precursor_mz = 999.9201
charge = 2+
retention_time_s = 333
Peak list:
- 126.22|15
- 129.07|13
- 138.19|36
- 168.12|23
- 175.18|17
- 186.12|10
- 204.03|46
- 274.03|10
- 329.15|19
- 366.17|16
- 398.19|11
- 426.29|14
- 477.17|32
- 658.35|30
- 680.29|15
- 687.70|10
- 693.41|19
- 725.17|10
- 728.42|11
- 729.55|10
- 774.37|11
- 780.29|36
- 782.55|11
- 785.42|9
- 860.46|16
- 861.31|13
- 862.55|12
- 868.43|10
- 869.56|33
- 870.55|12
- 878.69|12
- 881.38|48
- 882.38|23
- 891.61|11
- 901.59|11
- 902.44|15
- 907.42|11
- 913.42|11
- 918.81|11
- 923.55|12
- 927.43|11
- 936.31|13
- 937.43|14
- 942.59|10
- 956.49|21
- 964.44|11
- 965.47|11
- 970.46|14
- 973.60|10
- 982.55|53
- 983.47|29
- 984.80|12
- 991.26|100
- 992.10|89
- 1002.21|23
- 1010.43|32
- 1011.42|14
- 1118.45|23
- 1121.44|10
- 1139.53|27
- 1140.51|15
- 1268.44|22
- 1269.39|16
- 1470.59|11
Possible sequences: {"KAENSSNEEETSSEGNMR": "99%"}
Monoisotopic mass: 1997.8232 Da
Precursor error: +1.2 ppm
Cleavages seen: 9 of 17
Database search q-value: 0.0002
Protein: SPARC-like protein 1 (SPARCL1, Q14515)
Measured neutral mass: 1997.826 Da
Peak annotations:
prec-18^2+: 991.26
y8: 881.38
y7: 780.29
y9: 1010.43
y4: 477.17
y10: 1139.53
y8 isotope: 882.38
b10: 1118.45
y11: 1268.44
y6: 693.41
b3: 329.15
y1: 175.18
b8: 860.46
y11 isotope: 1269.39
y10 isotope: 1140.51
b4-17: 426.29
y9 isotope: 1011.42
y10-18: 1121.44

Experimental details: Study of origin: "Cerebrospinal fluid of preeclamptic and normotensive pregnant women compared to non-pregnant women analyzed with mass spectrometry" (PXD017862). This one is from Homo sapiens. The study asks whether pregnancy-related proteins in cerebrospinal fluid are associated with preeclampsia. CSF collected at spinal anesthesia from preeclamptic women, normotensive pregnant women and non-pregnant women was compared by label-free proteomics. Protease used: trypsin. The data come from Orbitrap Fusion Lumos. Fragment m/z values are accurate only to about 0.5.